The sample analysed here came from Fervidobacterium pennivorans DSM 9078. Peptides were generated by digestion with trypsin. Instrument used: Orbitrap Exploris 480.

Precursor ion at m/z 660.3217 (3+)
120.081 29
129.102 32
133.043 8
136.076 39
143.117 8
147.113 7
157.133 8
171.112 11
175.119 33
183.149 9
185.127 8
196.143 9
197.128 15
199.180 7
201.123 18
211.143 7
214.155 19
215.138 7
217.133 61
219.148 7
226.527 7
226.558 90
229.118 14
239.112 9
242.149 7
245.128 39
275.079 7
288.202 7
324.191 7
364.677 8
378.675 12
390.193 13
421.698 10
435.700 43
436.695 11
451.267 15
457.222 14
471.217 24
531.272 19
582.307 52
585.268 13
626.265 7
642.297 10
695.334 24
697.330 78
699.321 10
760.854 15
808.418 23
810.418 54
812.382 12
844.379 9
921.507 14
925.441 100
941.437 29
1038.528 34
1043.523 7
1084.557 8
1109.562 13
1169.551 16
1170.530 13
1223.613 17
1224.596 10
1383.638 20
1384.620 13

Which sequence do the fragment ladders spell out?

With a charge of 3+, the precursor at m/z 660.3217 amounts to 1977.943 Da as a neutral molecule.

y series read C-terminus first; origin at water plus a proton (19.018):
y1 175.119: +156.101 = R
y2 288.202: +113.083 = L/I
y3 451.267: +163.065 = Y
y4 582.307: +131.040 = M
y5 697.330: +115.023 = D
y6 810.418: +113.088 = L/I
y7 925.441: +115.023 = D
y8 1038.528: +113.087 = L/I
y9 1109.562: +71.034 = A
y10 1223.613: +114.051 = N
y11 1383.638: +160.025 = C(+57.02)
From the final y ion to the whole peptide (MH+): 595.31 = a gap of unknown composition

From a start of one proton (1.007), the b ions read from the N-terminal end:
b2 245.128: +244.121 = tentatively F + P, or L/I + M, order unknown
b(n) 941.437: +696.309 = a gap of unknown composition
b(n) 1169.551: +228.114 = tentatively D + L/I, or E + V, order unknown

From b 245.128, y 1383.638 and the neutral mass: 351.19 = a gap of unknown composition

What the steps support is {244.121}{351.19}C[Carbamidomethyl]NALDLDMYLR; they leave the rest open. Mass does not tell L from I, so L stands for either.

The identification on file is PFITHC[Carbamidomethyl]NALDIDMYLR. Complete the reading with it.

PF weighs 244.121, for the gap of 244.121.
ITH weighs 351.191, for the gap of 351.19.
The peptide's calculated mass is 1977.944 Da.

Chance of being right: 0.99
Peak identities:
m/z 925.44: y(7)
m/z 697.33: y(5)
m/z 217.13: a(2)
m/z 810.42: y(6)
m/z 582.31: y(4)
m/z 435.70: b(7) 2+
m/z 136.08: imm(Y)
m/z 245.13: b(2)
m/z 1038.53: y(8)
m/z 175.12: y(1)
m/z 941.44: b(8)
m/z 120.08: imm(F)
m/z 471.22: b(8) 2+
m/z 1383.64: y(11)
m/z 201.12: internal LD-CO
m/z 1223.61: y(10)
m/z 1169.55: b(10)
m/z 197.13: internal IT-H2O
m/z 451.27: y(3)
m/z 760.85: y(12) 2+
m/z 229.12: internal LD
m/z 1109.56: y(9)
m/z 585.27: b(10) 2+
m/z 378.68: b(6) 2+
m/z 699.32: b(12) 2+
m/z 239.11: internal TH
m/z 133.04: imm(C(cam))
m/z 157.13: internal AL-CO
m/z 185.13: internal AL
m/z 275.08: internal C[Carbamidomethyl]N
m/z 215.14: internal IT
m/z 288.20: y(2)